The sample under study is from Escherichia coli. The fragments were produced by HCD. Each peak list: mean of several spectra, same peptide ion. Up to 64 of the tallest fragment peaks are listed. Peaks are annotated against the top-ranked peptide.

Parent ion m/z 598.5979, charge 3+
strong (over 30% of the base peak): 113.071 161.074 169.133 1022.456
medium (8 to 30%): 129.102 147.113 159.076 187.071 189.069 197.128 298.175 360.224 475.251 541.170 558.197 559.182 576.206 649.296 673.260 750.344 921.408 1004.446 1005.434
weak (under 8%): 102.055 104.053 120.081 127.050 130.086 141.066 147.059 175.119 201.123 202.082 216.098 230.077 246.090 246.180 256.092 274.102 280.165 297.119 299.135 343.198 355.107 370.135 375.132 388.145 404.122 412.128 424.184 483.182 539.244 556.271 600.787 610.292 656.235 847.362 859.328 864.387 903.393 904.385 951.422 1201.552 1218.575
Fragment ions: {"147.113": "y1", "246.180": "y2", "360.224": "y3", "475.251": "y4", "649.296": "y5", "750.344": "y6", "864.387": "y7", "921.408": "y8", "1022.456": "y9", "1218.575": "y11", "189.069": "b2", "246.090": "b3", "375.132": "b4", "576.206": "b6", "673.260": "b7", "129.102": "y1-H2O", "130.086": "y1-NH3", "343.198": "y3-NH3", "847.362": "y7-NH3", "424.184": "y7-NH3^2", "903.393": "y8-H2O", "904.385": "y8-NH3", "1004.446": "y9-H2O", "1005.434": "y9-NH3", "1201.552": "y11-NH3", "600.787": "y11-H2O^2", "558.197": "b6-H2O", "559.182": "b6-NH3", "656.235": "b7-NH3", "161.074": "a2", "141.066": "TG-H2O internal", "159.076": "TG internal", "169.133": "PV-CO internal", "187.071": "GE internal", "197.128": "PV internal", "201.123": "VT internal", "202.082": "SN internal", "216.098": "NT internal", "230.077": "DN internal", "256.092": "GES-H2O internal", "274.102": "GES internal", "280.165": "PVT-H2O internal", "298.175": "PVT internal", "299.135": "SNP internal", "388.145": "GESN internal", "404.122": "C[Propionamide]DN internal", "102.055": "immonium E", "104.053": "immonium M"}
Match: GMGESNPVTGNTC[Propionamide]DNVK (99%)
Formula: C70H116N22O29S2
Protein: Outer membrane protein A (ompA, P0A910)